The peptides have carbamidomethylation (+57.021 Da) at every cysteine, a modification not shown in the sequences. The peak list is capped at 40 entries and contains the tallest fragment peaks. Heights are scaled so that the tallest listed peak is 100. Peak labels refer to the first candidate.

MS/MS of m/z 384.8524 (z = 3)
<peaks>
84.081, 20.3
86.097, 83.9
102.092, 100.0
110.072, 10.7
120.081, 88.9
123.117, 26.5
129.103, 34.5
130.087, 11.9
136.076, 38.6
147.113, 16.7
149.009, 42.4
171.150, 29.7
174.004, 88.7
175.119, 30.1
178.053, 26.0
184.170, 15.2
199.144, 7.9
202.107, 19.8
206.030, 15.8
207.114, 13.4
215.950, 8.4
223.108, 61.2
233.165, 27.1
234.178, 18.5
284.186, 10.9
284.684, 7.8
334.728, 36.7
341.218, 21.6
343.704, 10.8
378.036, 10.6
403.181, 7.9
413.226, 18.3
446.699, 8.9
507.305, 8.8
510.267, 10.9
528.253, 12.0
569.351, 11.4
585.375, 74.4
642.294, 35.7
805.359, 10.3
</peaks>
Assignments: 175.119 y1 +R, 413.226 y3 +TH, 207.114 y3(2+), 528.253 y4 +D, 642.294 y5 +N, 805.359 y6 +Y, 403.181 y6(2+), 446.699 y7(2+) +S, 233.165 a2, 86.097 immonium L/I, 110.072 immonium H, 120.081 immonium F, 136.076 immonium Y
Candidates, best first: {"LFSYNDTHR": "99%"}
PTMs: none
Theoretical neutral mass: 1151.5360 Da
Error: -0.5 ppm
Bond coverage: 6 of 8
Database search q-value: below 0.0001
Taxon: Ectocarpus siliculosus
Residues whose order the peaks leave open: L1-F2, T7-H8

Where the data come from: Sampled organism(s): Ectocarpus siliculosus. The protease here was trypsin. Tandem mass spectra were obtained on Q Exactive HF-X by means of HCD fragmentation.